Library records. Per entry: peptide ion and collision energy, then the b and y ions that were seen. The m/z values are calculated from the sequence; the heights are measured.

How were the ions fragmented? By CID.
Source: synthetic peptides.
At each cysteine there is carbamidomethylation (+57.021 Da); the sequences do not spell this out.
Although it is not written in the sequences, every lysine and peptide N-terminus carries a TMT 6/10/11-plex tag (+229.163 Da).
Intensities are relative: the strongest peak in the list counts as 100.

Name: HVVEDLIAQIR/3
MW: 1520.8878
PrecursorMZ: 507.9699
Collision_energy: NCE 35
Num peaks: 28
175.119 3 y1
233.652 2 b2++
283.187 9 b3++
288.203 12 y2
300.695 8 y5++
347.708 13 b4++
357.237 2 y6++
367.229 4 b1
405.221 91 b5++
414.751 2 y7++
416.262 25 y3
461.763 100 b6++
466.298 8 b2
479.272 7 y8++
487.299 88 y4
518.305 26 b7++
528.806 1 y9++
553.824 28 b8++
565.366 8 b3
600.383 60 y5
617.853 19 b9++
674.395 11 b10++
694.409 2 b4
713.467 6 y6
809.435 14 b5
828.494 8 y7
922.520 13 b6
957.536 5 y8

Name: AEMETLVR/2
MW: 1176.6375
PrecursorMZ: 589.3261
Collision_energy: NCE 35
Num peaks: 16
175.119 22 y1
274.187 4 y2
301.207 15 b1
374.705 1 y6++
387.271 15 y3
430.250 45 b2
439.226 2 y7++
488.319 100 y4
561.290 42 b3
617.362 10 y5
690.333 91 b4
748.402 45 y6
791.381 57 b5
877.445 37 y7
904.465 88 b6
1003.533 75 b7

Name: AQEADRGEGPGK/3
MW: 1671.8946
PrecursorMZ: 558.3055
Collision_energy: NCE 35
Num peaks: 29
188.642 3 y1++
265.679 10 y3++
294.189 7 y4++
301.207 10 b1
376.276 19 y1
387.221 6 y6++
429.266 22 b2
433.297 19 y2
450.740 26 b6++
465.272 100 y7++
479.251 10 b7++
522.785 19 y8++
530.350 77 y3
543.773 100 b8++
572.283 12 b9++
587.371 79 y4
620.810 5 b10++
622.825 8 y10++
629.346 15 b4
649.320 6 b11++
686.855 21 y11++
716.414 5 y5
744.373 60 b5
773.435 38 y6
900.474 2 b6
929.537 4 y7
957.495 2 b7
1086.538 4 b8
1115.601 1 y9

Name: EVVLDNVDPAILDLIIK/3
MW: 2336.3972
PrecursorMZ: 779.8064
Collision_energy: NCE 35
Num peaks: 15
376.276 59 y1
489.360 100 y2
557.350 4 b3
602.444 32 y3
612.910 5 y9++
670.434 4 b4
715.528 6 y4
830.555 10 y5
899.504 1 b6
943.639 9 y6
998.572 11 b7
1113.599 16 b8
1224.813 1 y9
1281.689 4 b10
1394.773 4 b11

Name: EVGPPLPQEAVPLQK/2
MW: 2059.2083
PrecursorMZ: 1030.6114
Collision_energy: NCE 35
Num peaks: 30
359.213 9 b1
376.276 6 y1
458.281 11 b2
504.334 7 y2
515.303 15 b3
612.355 5 b4
617.418 2 y3
619.869 2 y9++
709.408 3 b5
714.471 100 y4
773.464 30 y12++
801.974 4 y13++
813.540 10 y5
822.492 48 b6
851.509 4 y14++
884.577 11 y6
1013.619 6 y7
1047.604 3 b8
1141.678 1 y8
1176.646 12 b9
1238.731 65 y9
1247.683 17 b10
1346.752 67 b11
1351.815 2 y10
1448.867 5 y11
1545.920 17 y12
1556.889 4 b13
1602.942 18 y13
1684.947 5 b14
1702.010 6 y14

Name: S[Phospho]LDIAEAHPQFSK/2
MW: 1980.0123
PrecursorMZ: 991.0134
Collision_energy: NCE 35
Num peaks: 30
376.276 15 y1
397.169 3 b1
463.308 6 y2
486.777 1 y6++
510.253 1 b2
522.295 1 y7++
610.376 6 y3
622.300 1 b9++
625.280 16 b3
678.877 4 y10++
686.329 1 b10++
736.391 1 y11++
738.364 16 b4
792.933 6 y12++
803.379 12 b12++
809.401 12 b5
835.488 100 y5
938.443 19 b6
972.546 44 y6
1009.480 10 b7
1043.583 26 y7
1146.539 30 b8
1172.626 17 y8
1243.592 19 b9
1356.747 36 y10
1371.651 2 b10
1471.774 5 y11
1518.719 2 b11
1584.858 5 y12
1605.751 2 b12